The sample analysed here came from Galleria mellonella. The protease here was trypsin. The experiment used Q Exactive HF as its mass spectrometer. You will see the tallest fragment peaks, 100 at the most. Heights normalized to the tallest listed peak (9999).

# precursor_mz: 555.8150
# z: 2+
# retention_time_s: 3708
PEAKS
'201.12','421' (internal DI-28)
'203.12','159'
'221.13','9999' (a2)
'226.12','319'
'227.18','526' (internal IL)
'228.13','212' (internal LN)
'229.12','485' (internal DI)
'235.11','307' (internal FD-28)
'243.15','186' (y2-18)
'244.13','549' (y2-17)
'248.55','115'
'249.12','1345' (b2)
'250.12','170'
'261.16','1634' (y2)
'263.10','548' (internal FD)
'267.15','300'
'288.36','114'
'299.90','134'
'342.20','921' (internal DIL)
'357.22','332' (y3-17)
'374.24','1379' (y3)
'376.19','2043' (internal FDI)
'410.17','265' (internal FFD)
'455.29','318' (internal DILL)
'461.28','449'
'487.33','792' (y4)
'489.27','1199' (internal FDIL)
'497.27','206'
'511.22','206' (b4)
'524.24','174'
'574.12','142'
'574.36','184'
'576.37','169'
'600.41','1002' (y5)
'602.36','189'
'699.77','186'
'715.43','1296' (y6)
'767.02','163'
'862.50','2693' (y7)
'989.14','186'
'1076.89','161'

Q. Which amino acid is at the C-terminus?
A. That is lysine (K).

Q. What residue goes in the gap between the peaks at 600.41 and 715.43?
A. The spacing of 115.02 matches aspartate (D), whose residue mass is 115.03.

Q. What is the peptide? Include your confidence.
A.
1) TFFDILLNK, probability 99%

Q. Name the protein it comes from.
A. Spermine oxidase-like isoform X1 (LOC113510349, A0ABM3MB18), residues 235 to 243.

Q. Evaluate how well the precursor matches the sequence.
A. Using the theoretical m/z of 555.8133, one obtains an error of +3.0 ppm.

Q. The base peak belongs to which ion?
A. The annotation at m/z 221.13 is a2, which stands for the first 2 residues (TF), charge 1+, minus CO.

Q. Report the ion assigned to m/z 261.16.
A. m/z: 261.16 | Ion: y2 | Description: the last 2 residues (NK), charge 1+